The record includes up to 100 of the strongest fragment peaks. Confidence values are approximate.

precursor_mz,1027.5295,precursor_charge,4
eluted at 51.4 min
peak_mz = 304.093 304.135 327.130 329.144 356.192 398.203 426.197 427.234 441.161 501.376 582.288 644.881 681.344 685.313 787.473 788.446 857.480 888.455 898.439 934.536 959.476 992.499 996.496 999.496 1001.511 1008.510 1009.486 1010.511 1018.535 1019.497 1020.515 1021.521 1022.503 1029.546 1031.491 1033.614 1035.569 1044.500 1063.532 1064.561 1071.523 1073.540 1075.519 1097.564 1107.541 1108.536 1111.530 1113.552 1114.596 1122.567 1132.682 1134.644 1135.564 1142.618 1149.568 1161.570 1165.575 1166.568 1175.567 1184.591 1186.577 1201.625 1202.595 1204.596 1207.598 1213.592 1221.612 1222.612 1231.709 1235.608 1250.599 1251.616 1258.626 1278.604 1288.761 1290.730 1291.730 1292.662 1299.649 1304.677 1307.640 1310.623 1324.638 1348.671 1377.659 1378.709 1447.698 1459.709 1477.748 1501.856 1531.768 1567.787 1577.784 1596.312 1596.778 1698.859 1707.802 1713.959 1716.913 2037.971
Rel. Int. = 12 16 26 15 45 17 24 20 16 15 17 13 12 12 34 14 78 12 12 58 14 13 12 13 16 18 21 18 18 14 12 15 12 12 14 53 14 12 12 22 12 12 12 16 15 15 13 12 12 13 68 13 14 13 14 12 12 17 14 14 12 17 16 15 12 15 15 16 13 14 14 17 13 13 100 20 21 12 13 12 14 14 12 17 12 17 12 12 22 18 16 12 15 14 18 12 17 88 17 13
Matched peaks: 501.376 (y4), 787.473 (y7 +GND), 934.536 (y8 +F), 1033.614 (y9 +V), 1132.682 (y10 +V), 1288.761 (y12 +GV), 644.881 (y12^2), 1501.856 (y14 +NV), 1713.959 (y16 +PD), 857.480 (y16^2), 1035.569 (y19^2 +NLE), 356.192 (b3 +NIQ), 427.234 (b4 +A), 685.313 (b6 +EE), 1075.519 (b20^2), 1009.486 (b19-18^2), 1577.784 (b30-17^2), 327.130 (int PDN), 329.144 (int QAE), 426.197 (int PDNV), 582.288 (int PDNVGV)
Proposed sequence: NIQAEEMVEFSSGLKGMALNLEPDNVGVVVFGNDKLIK via the M+2 peak
Confidence in the match: 90%
Alternative assignments: none close
Mods: none
Calculated mass: 4104.0912 Da
Explained intensity: 40%
Backbone bonds with an ion: 13 of 37
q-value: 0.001
From protein: ATP synthase subunit alpha (PMEA_00011103, A0AAU9VMV7)
Location: 89-126
Neutral mass: 4106.089 Da (M+2 peak)

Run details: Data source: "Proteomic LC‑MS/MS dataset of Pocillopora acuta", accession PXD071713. organism=Pocillopora acuta. Sample details: material: whole larvae (pool of 10); time: planula larva. Enzyme: trypsin. The spectra come from Q Exactive HF, and fragmentation was by HCD.